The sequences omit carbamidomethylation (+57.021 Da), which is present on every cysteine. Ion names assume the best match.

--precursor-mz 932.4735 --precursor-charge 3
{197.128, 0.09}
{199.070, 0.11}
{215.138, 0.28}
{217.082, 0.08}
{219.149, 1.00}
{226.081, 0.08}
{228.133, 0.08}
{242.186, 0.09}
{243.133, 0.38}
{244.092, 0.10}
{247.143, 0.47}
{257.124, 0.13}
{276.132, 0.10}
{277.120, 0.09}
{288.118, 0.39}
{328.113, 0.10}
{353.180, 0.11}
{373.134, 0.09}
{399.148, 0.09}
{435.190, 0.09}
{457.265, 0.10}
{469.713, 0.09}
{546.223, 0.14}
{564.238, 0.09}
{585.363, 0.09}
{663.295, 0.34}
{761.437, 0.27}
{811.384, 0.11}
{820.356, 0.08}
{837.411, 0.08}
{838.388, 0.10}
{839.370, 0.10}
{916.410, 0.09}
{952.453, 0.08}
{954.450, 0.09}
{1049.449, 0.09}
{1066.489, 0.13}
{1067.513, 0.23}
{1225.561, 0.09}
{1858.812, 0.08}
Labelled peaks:
761.437: y7
247.143: b2 +FV
663.295: b6
1066.489: b9 +FQQ
288.118: y3-H2O
1049.449: b9-NH3
219.149: a2
197.128: int. TL-H2O
199.070: int. TD-H2O
215.138: int. TL
217.082: int. TD
226.081: int. EN-H2O
242.186: int. LK
243.133: int. LE
244.092: int. EN
257.124: int. QQ
276.132: int. FQ
373.134: int. ENE
435.190: int. TDAF
457.265: int. TLLE
Peptide: FVETDAFQQLLENEEQLKTLLESA
How sure: 60%
Measured neutral mass: 2794.399 Da

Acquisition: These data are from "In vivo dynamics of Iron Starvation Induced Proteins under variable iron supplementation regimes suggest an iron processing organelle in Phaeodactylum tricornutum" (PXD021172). Biological source: Phaeodactylum tricornutum. The digesting enzyme was trypsin. For these measurements the instrument was Q Exactive Plus.